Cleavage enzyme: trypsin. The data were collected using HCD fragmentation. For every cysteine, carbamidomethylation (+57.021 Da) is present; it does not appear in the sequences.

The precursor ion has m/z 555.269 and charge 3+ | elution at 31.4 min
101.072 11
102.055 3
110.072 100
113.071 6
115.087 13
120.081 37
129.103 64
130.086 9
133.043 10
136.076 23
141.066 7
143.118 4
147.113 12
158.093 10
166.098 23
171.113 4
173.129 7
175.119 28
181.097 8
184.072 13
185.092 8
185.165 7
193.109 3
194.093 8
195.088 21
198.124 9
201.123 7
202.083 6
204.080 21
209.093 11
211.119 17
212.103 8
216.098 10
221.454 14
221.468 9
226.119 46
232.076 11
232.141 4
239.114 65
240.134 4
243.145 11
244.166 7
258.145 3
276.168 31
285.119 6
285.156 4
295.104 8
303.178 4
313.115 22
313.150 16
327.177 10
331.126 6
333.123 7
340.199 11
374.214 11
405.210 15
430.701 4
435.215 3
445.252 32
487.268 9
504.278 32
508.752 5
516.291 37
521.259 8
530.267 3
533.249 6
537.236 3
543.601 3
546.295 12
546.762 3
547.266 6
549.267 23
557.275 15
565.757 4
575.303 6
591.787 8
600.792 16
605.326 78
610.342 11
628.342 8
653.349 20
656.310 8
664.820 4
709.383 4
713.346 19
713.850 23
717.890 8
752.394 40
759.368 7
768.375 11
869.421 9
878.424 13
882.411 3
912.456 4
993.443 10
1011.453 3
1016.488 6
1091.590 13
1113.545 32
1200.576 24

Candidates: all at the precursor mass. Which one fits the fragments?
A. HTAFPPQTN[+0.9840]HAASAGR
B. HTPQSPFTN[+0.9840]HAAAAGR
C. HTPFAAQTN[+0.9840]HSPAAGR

B, that is, HTPQSPFTN[+0.9840]HAAAAGR.

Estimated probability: 99%
Ions assigned:
ion	m/z
Imm-H	110.072
b2	239.114
int(PQ)	226.119
Imm-F	120.081
y6	516.291
y11	1113.545
y5	445.252
y1	175.119
y12	1200.576
y14 2+ isotope	713.850
precursor-H2O 3+	549.267
y7	653.349
y14 2+	713.346
a2	211.119
y12 2+	600.792
int(PQS)	313.150
y11 2+	557.275
b8-H2O	878.424
y4	374.214
Imm-Q	101.072
y8	768.375
y7 2+	327.177
int(QS)	216.098
b9-H2O	993.443
y1-NH3	158.093
y9	869.421
int(PQ-CO)	198.124
y12-H2O 2+	591.787
y13-NH3 2+	656.310
int(SP)	185.092
y10	1016.488
b5-H2O	533.249
y10 2+	508.752
y2	232.141
y3	303.178
y13 2+	664.820
b10-H2O 2+	565.757
int(AAAA)	285.156
y9 2+	435.215
b9	1011.453